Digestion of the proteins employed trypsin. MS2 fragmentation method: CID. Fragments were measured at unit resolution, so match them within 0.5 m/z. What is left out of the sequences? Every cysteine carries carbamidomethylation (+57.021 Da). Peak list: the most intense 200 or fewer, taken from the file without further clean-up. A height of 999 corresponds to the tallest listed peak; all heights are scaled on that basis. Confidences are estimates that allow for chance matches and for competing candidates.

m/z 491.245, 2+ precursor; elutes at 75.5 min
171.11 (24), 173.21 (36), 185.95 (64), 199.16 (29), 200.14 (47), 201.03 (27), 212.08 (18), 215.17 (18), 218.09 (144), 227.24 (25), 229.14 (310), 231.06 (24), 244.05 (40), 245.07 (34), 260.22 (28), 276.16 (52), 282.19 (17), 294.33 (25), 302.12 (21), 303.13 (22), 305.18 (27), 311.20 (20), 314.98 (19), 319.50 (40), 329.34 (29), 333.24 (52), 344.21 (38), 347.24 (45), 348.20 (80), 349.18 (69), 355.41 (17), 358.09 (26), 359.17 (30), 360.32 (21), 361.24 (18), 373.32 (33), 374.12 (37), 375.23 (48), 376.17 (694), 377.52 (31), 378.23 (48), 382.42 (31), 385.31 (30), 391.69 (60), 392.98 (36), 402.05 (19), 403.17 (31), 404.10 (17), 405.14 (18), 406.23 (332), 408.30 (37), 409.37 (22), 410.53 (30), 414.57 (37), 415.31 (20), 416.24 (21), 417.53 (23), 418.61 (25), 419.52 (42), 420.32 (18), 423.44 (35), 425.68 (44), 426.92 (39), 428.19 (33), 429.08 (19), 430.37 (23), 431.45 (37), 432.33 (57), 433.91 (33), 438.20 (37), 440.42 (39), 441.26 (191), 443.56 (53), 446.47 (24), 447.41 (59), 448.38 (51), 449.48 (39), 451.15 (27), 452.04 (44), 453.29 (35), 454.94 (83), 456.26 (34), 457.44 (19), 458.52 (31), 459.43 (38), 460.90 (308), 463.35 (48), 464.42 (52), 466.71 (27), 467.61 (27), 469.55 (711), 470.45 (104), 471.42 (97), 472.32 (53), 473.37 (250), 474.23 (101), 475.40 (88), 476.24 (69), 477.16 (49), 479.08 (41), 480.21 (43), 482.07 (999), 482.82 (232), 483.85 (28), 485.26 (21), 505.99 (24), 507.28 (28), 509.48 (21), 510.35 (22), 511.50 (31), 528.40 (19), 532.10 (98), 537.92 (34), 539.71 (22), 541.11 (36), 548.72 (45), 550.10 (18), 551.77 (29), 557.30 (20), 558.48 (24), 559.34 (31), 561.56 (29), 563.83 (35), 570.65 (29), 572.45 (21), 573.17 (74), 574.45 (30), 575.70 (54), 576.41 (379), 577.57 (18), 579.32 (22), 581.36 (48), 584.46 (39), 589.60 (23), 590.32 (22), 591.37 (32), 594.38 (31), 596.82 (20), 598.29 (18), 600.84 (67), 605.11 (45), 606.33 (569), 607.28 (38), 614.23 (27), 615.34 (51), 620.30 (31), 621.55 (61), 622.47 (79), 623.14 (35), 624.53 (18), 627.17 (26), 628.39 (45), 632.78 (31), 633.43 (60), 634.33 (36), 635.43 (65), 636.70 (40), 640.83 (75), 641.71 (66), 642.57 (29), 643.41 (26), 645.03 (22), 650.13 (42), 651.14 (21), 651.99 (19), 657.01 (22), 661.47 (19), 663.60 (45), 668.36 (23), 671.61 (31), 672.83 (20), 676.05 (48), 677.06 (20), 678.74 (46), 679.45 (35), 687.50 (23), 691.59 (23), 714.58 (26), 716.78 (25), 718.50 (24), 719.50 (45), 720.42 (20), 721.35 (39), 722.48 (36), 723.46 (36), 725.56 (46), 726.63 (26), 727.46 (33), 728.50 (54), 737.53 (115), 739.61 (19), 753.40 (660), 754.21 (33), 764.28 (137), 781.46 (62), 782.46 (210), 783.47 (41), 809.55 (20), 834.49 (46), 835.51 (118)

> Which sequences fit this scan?
[+43.0058]-GQFISGMAK
Assignment confidence: 90%

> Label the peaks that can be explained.
y2 (218.09) | b2 (229.14) | a3 (348.20) | b3-NH3 (359.17) | b3 (376.17) | y4 (406.23) | y8^2 (441.26) | precursor-H2O^2 (482.07) | b5 (576.41) | b5 iso1 (577.57) | y6 (606.33) | y6 iso1 (607.28) | y7 (753.40) | y7 iso1 (754.21) | b7 (764.28) | b8 (835.51)